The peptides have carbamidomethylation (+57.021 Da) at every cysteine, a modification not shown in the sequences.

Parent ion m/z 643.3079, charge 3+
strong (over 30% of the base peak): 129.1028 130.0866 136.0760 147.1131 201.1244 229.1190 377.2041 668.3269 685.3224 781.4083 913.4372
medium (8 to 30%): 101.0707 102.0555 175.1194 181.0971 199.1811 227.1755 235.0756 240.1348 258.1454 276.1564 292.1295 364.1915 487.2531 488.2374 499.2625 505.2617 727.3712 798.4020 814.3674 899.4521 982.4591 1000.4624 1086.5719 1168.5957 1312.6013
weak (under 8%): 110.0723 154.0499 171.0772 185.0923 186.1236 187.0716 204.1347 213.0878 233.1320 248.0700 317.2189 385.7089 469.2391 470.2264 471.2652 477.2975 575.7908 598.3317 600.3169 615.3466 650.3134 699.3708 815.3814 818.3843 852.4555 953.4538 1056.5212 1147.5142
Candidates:
1) VEVRNEADSM[+15.9949]IYQTEK [confident]
Formula: C80H130N22O31S
Calculated monoisotopic mass: 1926.8993 Da
Mass error: +1.3 ppm
Bonds covered: 12 of 15
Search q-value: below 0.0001
From protein: Chaperone protein DnaK (dnaK, A0AA87TFF2)
Precursor neutral mass: 1926.902 Da
Residues whose order the peaks leave open: V1-E2, V3-N5
Annotation: 101.0707 = Imm-Q, 102.0555 = Imm-E, 129.1028 = y1-H2O, 130.0866 = y1-NH3, 136.0760 = Imm-Y, 147.1131 = y1, 187.0716 = int. AD, 201.1244 = a2, 229.1190 = b2, 235.0756 = int. SM[+15.9949], 258.1454 = y2-H2O, 276.1564 = y2, 292.1295 = int. YQ, 364.1915 = b6++, 377.2041 = y3, 487.2531 = y4-H2O, 488.2374 = y4-NH3, 499.2625 = int. EVRN, 505.2617 = y4, 598.3317 = b5, 650.3134 = y5-H2O, 668.3269 = y5, 727.3712 = b6, 781.4083 = y6, 798.4020 = b7, 913.4372 = b8, 982.4591 = b9-H2O, 1000.4624 = b9, 1147.5142 = b10

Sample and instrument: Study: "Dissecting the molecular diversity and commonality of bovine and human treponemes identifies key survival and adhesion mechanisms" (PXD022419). Experimental condition: material: cell pellet. Digest: trypsin. Instrument of acquisition: Q Exactive.